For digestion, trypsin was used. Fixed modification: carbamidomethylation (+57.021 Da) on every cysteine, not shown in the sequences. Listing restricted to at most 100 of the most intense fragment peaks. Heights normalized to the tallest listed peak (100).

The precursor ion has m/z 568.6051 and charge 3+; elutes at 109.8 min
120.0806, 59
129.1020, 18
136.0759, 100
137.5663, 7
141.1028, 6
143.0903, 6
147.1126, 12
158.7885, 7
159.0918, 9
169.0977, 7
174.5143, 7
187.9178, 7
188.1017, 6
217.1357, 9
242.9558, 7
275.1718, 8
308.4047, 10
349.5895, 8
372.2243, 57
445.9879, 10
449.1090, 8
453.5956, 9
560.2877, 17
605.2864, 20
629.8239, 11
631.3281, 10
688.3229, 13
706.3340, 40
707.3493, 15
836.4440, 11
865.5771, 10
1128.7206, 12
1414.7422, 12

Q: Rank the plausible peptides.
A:
* RFWDTYQFGMPAGK | 99%

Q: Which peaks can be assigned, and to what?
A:
- 120.0806: imm. F
- 129.1020: y1-H2O+
- 136.0759: imm. Y
- 141.1028: internal-PA-CO
- 147.1126: y1+
- 159.0918: imm. W
- 169.0977: internal-PA
- 275.1718: y3+
- 372.2243: y4+
- 560.2877: y6+
- 605.2864: b4+
- 688.3229: b5-H2O+
- 706.3340: b5+
- 707.3493: y7+

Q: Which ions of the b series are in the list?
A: b4 and b5.